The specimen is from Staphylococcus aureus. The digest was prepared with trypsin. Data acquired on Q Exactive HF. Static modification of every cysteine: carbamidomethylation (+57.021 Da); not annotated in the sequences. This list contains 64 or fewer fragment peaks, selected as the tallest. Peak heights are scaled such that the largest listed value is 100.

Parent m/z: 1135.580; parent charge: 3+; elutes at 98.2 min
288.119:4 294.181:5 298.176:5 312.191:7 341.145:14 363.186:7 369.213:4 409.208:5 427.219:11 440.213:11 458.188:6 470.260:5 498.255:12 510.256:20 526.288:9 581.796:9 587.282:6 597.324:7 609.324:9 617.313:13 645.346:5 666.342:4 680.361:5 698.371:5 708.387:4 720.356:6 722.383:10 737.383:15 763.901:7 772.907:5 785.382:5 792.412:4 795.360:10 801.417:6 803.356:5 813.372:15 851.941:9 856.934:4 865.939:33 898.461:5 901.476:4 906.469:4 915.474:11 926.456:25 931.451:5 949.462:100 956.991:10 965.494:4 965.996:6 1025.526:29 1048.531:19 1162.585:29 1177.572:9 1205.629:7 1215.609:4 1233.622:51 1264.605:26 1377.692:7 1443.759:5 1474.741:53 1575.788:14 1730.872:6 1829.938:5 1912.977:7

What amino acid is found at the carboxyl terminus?
Lysine (K).

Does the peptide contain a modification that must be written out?
No modifications to list.

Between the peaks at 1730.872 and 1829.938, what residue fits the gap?
The match is valine (V): gap 99.066, residue mass 99.068.

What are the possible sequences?
SATSELSHIVHAPLTGEVTPLSEVPDQVFSEK
P(correct): 99%
Competing matches: n/a

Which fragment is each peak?
363.186: y3 | 510.256: y4 | 609.324: y5 | 737.383: y6 | 949.462: y8 | 1048.531: y9 | 1177.572: y10 | 1264.605: y11 | 1377.692: y12 | 1474.741: y13 | 1575.788: y14 | 813.372: b8 | 926.456: b9 | 1025.526: b10 | 1162.585: b11 | 581.796: b11^2 | 1233.622: b12 | 617.313: b12^2 | 1443.759: b14 | 722.383: b14^2 | 772.907: b15^2 | 801.417: b16^2 | 1730.872: b17 | 865.939: b17^2 | 1829.938: b18 | 915.474: b18^2 | 965.996: b19^2 | 720.356: y6-NH3 | 931.451: y8-H2O | 458.188: b5-H2O | 795.360: b8-H2O | 1215.609: b12-H2O | 763.901: b15-H2O^2 | 792.412: b16-H2O^2 | 856.934: b17-H2O^2 | 906.469: b18-H2O^2 | 1912.977: b19-H2O | 956.991: b19-H2O^2 | 785.382: a8 | 898.461: a9 | 1205.629: a12 | 288.119: internal TGE | 294.181: internal PLT-H2O | 298.176: internal VTP | 312.191: internal PLT | 341.145: internal PDQ | 369.213: internal PLTG | 427.219: internal EVTP | 440.213: internal VPDQ | 498.255: internal PLTGE | 526.288: internal PLSEV | 587.282: internal PDQVF | 597.324: internal PLTGEV

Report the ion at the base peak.
For m/z 949.462, the assignment is y8: the last 8 residues (PDQVFSEK), charge 1+.

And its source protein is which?
PTS system glucose-specific EIICBA component (ptsG, Q99X32), residues 526 to 557.

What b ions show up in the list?
b8, b9, b10, b11, b12, b14, b15, b16, b17, b18 and b19.